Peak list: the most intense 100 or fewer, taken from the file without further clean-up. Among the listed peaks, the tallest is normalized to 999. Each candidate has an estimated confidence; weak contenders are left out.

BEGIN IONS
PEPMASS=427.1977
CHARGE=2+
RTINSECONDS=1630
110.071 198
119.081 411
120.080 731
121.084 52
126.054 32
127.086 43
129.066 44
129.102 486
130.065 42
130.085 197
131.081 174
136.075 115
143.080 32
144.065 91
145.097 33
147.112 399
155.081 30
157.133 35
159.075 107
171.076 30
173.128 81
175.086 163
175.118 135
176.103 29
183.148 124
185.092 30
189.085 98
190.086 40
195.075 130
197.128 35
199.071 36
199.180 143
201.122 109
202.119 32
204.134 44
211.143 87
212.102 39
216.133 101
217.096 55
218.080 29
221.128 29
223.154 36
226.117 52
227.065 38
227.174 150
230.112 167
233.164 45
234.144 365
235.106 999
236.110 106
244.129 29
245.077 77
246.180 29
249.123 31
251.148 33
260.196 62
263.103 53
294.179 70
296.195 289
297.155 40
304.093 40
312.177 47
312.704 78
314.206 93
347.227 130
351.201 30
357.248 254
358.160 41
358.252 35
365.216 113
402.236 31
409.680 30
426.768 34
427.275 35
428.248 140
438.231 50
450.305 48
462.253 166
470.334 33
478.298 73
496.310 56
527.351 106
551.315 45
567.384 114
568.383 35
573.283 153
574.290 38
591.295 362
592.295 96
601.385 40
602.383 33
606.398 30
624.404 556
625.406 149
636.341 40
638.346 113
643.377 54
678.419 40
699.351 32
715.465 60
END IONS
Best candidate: DFEDLSK
Certainty: 0.99
Formula: C37H56N8O15
Mass error: -6.6 ppm
Intensity explained: 40%
Neutral mass: 852.381 Da
Annotation:
immonium F	120.080
immonium F iso1	121.084
y1-H2O	129.102
y1-NH3	130.085
y1	147.112
y2-H2O	216.133
y2	234.144
a2	235.106
a2 iso1	236.110
b2	263.103
y3	347.227
EDL internal	358.160
y4	462.253
y5-H2O	573.283
y5-H2O iso1	574.290
y5	591.295
y5 iso1	592.295

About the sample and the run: Protease used: trypsin. How were the spectra acquired? On Orbitrap Exploris 480, using HCD.